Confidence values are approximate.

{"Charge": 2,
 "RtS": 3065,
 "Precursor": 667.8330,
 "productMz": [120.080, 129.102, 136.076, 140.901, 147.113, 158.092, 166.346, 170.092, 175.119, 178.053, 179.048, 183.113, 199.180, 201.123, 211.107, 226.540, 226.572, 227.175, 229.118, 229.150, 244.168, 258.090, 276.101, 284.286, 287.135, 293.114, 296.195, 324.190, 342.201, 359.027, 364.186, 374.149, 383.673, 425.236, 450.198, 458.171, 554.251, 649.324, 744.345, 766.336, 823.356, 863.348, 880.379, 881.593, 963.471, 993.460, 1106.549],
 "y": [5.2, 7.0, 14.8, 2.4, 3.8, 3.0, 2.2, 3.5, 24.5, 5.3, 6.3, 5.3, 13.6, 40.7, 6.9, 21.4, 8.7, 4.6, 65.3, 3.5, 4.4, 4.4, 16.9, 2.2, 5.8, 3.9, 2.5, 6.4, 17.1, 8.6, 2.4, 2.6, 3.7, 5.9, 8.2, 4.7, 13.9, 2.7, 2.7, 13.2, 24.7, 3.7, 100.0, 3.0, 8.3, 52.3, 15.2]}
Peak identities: 175.119 -> y1, 554.251 -> y4, 766.336 -> y6, 383.673 -> y6^2, 823.356 -> y7, 880.379 -> y8, 993.460 -> y9, 1106.549 -> y10, 229.118 -> b2, 342.201 -> b3, 158.092 -> y1-NH3, 287.135 -> y2-NH3, 450.198 -> y3-NH3, 863.348 -> y8-NH3, 211.107 -> b2-H2O, 324.190 -> b3-H2O, 201.123 -> a2, 199.180 -> int. II-CO, 227.175 -> int. II, 293.114 -> int. YE, 136.076 -> imm Y
Peptide: EVIIGGPDSYER (confidence 99%)
Precursor mass error: +0.0 ppm | Explained intensity: 75% | Protein: Peptidase S8 (CBS1_04240, A0ABX5QRB4) | Location: 523-534 | Specificity: one end was not made by the enzyme | Residues whose order the peaks leave open: E1-V2, P7-D8, S9-E11

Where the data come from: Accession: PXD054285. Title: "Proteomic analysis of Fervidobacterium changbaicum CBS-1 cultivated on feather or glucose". Species sampled: Fervidobacterium changbaicum. Sample conditions: strain: CBS-1; genome: CP026721. The digestion used trypsin. Spectra were acquired on Orbitrap Exploris 480.